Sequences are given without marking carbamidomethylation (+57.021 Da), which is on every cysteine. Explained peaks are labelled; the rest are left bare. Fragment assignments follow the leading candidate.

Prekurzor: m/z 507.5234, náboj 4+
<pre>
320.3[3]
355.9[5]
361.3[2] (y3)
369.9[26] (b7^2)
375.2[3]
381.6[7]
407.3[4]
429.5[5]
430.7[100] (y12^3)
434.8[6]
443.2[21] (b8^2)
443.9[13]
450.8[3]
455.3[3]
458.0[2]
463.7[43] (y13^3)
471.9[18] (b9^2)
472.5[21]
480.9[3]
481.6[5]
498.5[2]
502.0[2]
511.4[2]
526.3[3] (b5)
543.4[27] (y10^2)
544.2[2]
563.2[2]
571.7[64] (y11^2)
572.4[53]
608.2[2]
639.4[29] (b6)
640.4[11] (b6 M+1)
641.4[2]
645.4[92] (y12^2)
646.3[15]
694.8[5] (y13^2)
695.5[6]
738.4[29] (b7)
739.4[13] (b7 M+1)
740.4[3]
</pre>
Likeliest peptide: KINLGIVFGGQSGEHEVSR
Est. probability: 99%
Molecular formula: C88H143N27O28
Mass error: +2.4 ppm
Matched intensity: 73%
Protein: D-alanine--D-alanine ligase (ddl, A0A6N2Z8H5)
Location: 165-183
Order taken from the database: K1-G5, G10-E16, V17-R19

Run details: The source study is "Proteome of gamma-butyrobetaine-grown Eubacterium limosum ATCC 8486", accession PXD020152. The sample was sourced from Eubacterium limosum. Experimental condition: strain: ATCC 8486; genome: CP019962.1; material: cells; treatment: gamma-butyrobetaine as growth substrate; dose: 50 mM; medium: defined anaerobic low salt medium. Digestion enzyme: trypsin. The experiment used Orbitrap Fusion as its mass spectrometer. Fragment tolerance: 0.5 m/z.